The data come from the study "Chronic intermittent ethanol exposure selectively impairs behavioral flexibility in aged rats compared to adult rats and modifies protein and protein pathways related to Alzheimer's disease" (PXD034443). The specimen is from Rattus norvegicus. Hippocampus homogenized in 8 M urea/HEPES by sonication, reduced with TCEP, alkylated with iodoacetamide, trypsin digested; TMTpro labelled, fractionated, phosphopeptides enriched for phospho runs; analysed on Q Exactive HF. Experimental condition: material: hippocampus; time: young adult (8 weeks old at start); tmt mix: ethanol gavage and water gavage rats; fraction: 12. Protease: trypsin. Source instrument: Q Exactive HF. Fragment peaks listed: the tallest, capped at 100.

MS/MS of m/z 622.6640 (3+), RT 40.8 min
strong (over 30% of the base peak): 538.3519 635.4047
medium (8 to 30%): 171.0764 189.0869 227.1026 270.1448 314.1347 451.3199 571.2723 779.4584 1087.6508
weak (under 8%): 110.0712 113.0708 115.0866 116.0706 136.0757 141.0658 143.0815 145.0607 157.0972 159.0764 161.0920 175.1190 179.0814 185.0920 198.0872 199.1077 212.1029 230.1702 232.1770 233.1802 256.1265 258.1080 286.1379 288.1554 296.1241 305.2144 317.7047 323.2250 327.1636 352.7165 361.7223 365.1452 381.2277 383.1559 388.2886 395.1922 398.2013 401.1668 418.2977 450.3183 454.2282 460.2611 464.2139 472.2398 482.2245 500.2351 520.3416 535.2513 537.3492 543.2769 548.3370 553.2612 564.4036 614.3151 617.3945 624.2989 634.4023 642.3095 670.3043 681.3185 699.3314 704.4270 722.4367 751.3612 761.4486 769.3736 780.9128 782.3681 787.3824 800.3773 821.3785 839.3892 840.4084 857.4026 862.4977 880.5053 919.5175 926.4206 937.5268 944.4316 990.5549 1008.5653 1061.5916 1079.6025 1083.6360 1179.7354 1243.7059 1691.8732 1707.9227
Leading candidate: TSVPESSVAAGTGSPSK(+304.21)
How sure: almost certain
Modifications: a TMTpro tag on K17
Monoisotopic mass: 1864.9703 Da
Matched intensity: 70%
Cleavages seen: 11 of 16
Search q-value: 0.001
Species: Rattus norvegicus
Precursor neutral mass: 1864.970 Da
Ion assignments:
  115.0866 int. AA-CO
  141.0658 int. GT-H2O
  143.0815 int. AA
  145.0607 int. GS
  157.0972 int. SP-CO
  159.0764 int. GT
  161.0920 a2+
  171.0764 b2-H2O+
  185.0920 int. SP
  189.0869 b2+
  199.1077 int. PE-CO
  227.1026 int. PE
  270.1448 b3-H2O+
  288.1554 b3+
  296.1241 int. PES-H2O
  305.2144 whole tag
  314.1347 int. PES
  352.7165 y4-H2O++
  361.7223 y4++
  381.2277 y5-H2O++
  401.1668 int. PESS
  451.3199 y1+
  460.2611 y7-H2O++
  500.2351 int. PESSV
  520.3416 y2-H2O+
  538.3519 y2+
  571.2723 int. PESSVA
  617.3945 y3-H2O+
  635.4047 y3+
  670.3043 b7-H2O+
  704.4270 y4-H2O+
  722.4367 y4+
  761.4486 y5-H2O+
  769.3736 b8-H2O+
  779.4584 y5+
  780.9128 y14-H2O++
  787.3824 b8+
  840.4084 b9-H2O+
  862.4977 y6-H2O+
  880.5053 y6+
  919.5175 y7-H2O+
  937.5268 y7+
  990.5549 y8-H2O+
  1008.5653 y8+
  1061.5916 y9-H2O+
  1079.6025 y9+